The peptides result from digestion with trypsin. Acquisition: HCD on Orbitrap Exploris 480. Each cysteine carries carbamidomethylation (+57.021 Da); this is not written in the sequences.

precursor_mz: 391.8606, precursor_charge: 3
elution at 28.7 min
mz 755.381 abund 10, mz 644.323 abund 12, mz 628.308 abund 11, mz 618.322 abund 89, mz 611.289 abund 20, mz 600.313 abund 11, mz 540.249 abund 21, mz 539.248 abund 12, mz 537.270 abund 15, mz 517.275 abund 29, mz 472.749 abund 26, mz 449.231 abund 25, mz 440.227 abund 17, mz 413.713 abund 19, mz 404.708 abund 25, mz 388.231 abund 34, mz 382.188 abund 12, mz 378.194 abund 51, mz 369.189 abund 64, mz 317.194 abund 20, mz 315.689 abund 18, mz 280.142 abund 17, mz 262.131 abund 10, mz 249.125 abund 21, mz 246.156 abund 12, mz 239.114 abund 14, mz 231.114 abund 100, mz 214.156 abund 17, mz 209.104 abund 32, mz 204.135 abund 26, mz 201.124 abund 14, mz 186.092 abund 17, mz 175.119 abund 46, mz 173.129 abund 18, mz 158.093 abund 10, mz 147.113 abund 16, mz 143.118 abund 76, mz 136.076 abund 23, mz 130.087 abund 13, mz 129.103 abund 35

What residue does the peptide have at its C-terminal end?
It is arginine (R).

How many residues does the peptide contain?
It has 11 residues.

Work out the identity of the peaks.
175.119 y(1) +R | 246.156 y(2) +A | 317.194 y(3) +A | 388.231 y(4) +A | 517.275 y(5) +E | 618.322 y(6) +T | 755.381 y(7) +H | 378.194 y(7)^2+ | 413.713 y(8)^2+ +A | 449.231 y(9)^2+ +A | 158.093 y(1)-17 | 600.313 y(6)-18 | 369.189 y(7)-18^2+ | 404.708 y(8)-18^2+ | 440.227 y(9)-18^2+ | 249.125 a(2) | 209.104 AH internal | 239.114 HT internal | 280.142 AAH internal

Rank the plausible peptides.
EFAAHTEAAAR, probability 99%